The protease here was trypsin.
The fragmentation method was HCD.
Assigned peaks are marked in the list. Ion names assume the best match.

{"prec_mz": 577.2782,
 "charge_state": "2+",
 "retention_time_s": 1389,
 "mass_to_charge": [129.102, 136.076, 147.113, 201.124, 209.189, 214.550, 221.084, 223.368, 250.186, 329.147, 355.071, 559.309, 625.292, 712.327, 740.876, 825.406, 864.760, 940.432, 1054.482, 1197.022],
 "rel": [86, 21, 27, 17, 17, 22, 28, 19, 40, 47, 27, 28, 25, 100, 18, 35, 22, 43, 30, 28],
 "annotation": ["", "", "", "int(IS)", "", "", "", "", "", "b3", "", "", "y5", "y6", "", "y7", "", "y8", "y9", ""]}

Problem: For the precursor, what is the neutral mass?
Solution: Using (m/z − 1.00728) × 2, the mass is 1152.542 Da.

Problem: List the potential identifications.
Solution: VNDISFESSR
Confidence: 99%
Other contenders: none in contention

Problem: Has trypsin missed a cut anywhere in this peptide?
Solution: Zero missed sites.

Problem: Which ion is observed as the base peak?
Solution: Ion y6 is the peak at m/z 712.327: the last 6 residues (SFESSR), charge 1+.